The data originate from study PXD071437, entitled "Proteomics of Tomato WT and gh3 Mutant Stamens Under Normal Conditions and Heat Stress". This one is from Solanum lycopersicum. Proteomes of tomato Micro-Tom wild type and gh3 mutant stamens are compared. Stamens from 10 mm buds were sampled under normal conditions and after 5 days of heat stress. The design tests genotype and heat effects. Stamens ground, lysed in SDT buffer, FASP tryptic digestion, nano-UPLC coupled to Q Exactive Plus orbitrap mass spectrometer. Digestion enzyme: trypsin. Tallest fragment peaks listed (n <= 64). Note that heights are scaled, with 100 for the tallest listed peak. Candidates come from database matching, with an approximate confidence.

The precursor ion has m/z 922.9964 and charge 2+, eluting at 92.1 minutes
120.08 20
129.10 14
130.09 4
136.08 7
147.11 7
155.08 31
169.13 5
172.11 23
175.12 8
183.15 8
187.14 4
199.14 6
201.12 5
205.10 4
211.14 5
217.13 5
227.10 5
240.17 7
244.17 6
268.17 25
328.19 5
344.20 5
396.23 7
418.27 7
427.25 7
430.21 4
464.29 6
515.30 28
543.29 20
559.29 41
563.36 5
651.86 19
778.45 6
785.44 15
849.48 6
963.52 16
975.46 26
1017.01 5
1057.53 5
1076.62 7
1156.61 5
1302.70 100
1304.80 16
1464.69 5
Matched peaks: 120.08 = imm. F; 129.10 = y1-H2O; 130.09 = y1-NH3; 147.11 = y1; 155.08 = PG internal; 183.15 = LP-CO internal; 205.10 = b2; 211.14 = LP internal; 227.10 = PE internal; 268.17 = PGL internal; 430.21 = b5; 464.29 = y4; 515.30 = a6; 543.29 = b6; 563.36 = y5; 651.86 = y12++; 778.45 = y7; 785.44 = y15++; 849.48 = y8; 963.52 = y9; 1076.62 = y10; 1302.70 = y12
Candidate: FGAPGLPELNASQVFAVK, near certain, 99%
Mods: none; Molecular formula: C86H133N21O24; Monoisotopic mass: 1843.9832 Da; Bond coverage: 11 of 17; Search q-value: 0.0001; Residues whose order the peaks leave open: F1-G2, P4-G5, P7-E8, S12-Q13, F15-V17